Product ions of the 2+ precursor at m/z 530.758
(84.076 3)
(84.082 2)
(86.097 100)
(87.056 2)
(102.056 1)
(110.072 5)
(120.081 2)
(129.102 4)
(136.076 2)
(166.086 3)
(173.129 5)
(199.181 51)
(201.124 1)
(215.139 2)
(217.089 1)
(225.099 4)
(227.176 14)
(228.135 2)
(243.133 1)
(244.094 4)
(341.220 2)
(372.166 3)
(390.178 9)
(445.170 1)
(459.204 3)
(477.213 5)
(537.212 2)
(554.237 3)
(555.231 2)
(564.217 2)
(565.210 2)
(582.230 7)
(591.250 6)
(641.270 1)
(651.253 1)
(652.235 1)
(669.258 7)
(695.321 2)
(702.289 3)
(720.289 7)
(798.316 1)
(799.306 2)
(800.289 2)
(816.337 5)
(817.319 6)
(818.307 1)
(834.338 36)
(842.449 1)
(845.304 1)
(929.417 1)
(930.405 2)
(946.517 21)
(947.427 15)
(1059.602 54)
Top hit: ILNENSHSF [firm]
Share of listed intensity explained: 68%
Cleavages seen: 7 of 8
Source protein: Sacsin (SACS, Q9NZJ4)
Position in protein: 2260-2268
Precursor neutral mass: 1059.501 Da
Order not fixed by the main ion series: H7-S8
Annotated peaks:
ion	m/z
immonium L/I	86.097
a2	199.181
y7	834.338
y8	947.427
b2	227.176
y3	390.178
y6	720.289
y7-NH3	817.319
y5	591.250
y4	477.213
y7-H2O	816.337
immonium H	110.072
int(SH)	225.099
int(NE)	244.094
y6-H2O	702.289
y1	166.086
y3-H2O	372.166
y4-H2O	459.204
int(LN)	228.135
immonium N	87.056
y8-NH3	930.405
immonium F	120.081
b3	341.220
immonium E	102.056
y8-H2O	929.417
int(NENS)	445.170

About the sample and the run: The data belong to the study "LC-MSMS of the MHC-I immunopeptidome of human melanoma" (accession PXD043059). The specimen is from Homo sapiens. Data were acquired on peptides that had not been treated with a protease. The mass spectrometer used for acquisition was orbitrap.